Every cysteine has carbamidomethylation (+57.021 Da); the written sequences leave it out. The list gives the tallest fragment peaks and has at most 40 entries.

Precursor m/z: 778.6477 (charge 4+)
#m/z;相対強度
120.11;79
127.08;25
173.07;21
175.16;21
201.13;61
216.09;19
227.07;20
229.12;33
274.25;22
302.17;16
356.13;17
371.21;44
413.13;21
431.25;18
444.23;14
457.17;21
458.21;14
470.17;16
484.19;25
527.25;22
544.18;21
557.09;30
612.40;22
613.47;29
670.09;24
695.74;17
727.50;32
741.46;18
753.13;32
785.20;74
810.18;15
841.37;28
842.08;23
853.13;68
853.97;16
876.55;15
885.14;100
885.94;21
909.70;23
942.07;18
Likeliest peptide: VESGALGPEENFLSLDDILM[Oxidation]SHEKLPVR (secure)
PTMs: oxidation on M20; Elemental formula: C136H219N35O46S; Calculated mass: 3110.5594 Da; Mass error: +0.7 ppm; Share of listed intensity explained: 57%; Bonds covered: 14 of 27; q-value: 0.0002; Observed mass: 3110.562 Da; Residues the ladder does not order: V1-E2, S3-A5, L6-L13, L19-H22
Interpreted peaks: 120.11 (immonium F), 175.16 (y1), 201.13 (a2), 229.12 (b2), 274.25 (y2), 371.21 (y3), 444.23 (b5), 484.19 (y4), 557.09 (b6 or y9++), 612.40 (y5), 613.47 (y10++), 670.09 (y11++), 727.50 (y12++), 741.46 (y6), 785.20 (y13++), 841.37 (y14++), 885.14 (y15++)

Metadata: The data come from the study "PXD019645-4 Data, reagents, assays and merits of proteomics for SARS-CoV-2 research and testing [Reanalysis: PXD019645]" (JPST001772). The peptides result from digestion with trypsin. Instrument of acquisition: Orbitrap Fusion Lumos. Fragment masses are of low resolution, good to about 0.5 m/z.